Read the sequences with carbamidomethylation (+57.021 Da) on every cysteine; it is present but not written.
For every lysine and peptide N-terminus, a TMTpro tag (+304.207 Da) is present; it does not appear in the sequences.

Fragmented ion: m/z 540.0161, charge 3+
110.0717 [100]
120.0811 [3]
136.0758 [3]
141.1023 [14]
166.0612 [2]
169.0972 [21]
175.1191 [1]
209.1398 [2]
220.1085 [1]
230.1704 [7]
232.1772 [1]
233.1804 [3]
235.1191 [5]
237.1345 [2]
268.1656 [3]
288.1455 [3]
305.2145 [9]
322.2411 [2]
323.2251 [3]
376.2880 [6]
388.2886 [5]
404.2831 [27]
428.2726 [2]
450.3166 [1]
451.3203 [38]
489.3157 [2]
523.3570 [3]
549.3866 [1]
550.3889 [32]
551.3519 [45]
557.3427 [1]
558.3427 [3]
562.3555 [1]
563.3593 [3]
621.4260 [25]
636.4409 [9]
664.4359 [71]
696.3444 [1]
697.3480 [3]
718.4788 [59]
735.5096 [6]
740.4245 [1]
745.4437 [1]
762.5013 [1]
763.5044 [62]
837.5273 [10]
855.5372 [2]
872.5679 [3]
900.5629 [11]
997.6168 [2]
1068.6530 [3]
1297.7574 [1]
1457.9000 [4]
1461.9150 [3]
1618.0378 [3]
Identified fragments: 451.3203 -> y1, 550.3889 -> y2, 621.4260 -> y3, 718.4788 -> y4, 855.5372 -> y5, 428.2726 -> y5^2, 404.2831 -> b1, 551.3519 -> b2, 664.4359 -> b3, 763.5044 -> b4, 900.5629 -> b5, 997.6168 -> b6, 1068.6530 -> b7, 376.2880 -> a1, 523.3570 -> a2, 636.4409 -> a3, 735.5096 -> a4, 872.5679 -> a5, 1618.0378 -> precursor, 141.1023 -> int PA-CO, 169.0972 -> int PA, 209.1398 -> int VH-CO, 235.1191 -> int HP, 237.1345 -> int VH, 268.1656 -> int PAV, 110.0717 -> imm(H), 120.0811 -> imm(F), 305.2145 -> cleaved tag
Peptide: VFIVHPAVK
ID confidence: 0.99
Not ruled out: -
Modifications: only the fixed ones; Elemental formula: C66[13C]14H130N14[15N]4O16; Calculated mass: 1617.0263 Da; Bond coverage: 8 of 8; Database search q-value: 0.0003; From protein: Putative GTP-binding protein 6 (GTPBP6, A0A9F2NW67); Measured neutral mass: 1617.026 Da; Order not shown by the fragments: none

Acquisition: Origin (species): Python bivittatus. Digest: trypsin. Spectrometer: Q Exactive HF-X. The peak lists were processed by MaxQuant, which moves fragments of known charge to their 1+ m/z.